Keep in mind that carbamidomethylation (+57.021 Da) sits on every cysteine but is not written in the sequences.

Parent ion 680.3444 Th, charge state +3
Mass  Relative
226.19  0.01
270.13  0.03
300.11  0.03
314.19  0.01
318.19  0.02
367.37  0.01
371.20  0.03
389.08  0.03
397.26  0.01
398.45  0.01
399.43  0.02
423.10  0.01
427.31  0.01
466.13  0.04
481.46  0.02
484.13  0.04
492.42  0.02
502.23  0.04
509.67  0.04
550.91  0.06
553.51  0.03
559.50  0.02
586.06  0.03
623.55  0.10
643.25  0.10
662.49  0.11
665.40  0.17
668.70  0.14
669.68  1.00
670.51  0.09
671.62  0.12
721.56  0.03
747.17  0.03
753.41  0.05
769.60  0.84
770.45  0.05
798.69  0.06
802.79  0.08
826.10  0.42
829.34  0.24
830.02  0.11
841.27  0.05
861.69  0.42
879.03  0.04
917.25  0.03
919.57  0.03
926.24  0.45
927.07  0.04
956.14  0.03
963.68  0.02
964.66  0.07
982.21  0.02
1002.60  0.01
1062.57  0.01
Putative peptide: STEALYEQQQQIQHGIR(+10) [99%]
Chemical formula: C80[13C]6H137N23[15N]4O30; Calculated mass: 2038.0107 Da; Precursor error: +0.3 ppm; Source protein: Uncharacterized protein (NWMN_2485, A0A0H3KAQ4); Location: 77-93; Species: Staphylococcus aureus; Observed mass: 2038.011 Da
Labelled peaks:
300.11 b3-H2O
371.20 b4-H2O
389.08 b4
502.23 b5
559.50 y9++
623.55 y10++
665.40 b6
769.60 y12++
826.10 y13++
861.69 y14++ or y7
926.24 y15++

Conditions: Taxon: Staphylococcus aureus subsp. aureus str. Newman. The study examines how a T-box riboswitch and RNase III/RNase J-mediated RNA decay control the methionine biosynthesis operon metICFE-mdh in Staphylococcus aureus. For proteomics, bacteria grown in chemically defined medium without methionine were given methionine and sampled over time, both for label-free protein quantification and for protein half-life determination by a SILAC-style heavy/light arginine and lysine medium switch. Enzyme: trypsin. Expect fragment mass errors of up to 0.5 m/z.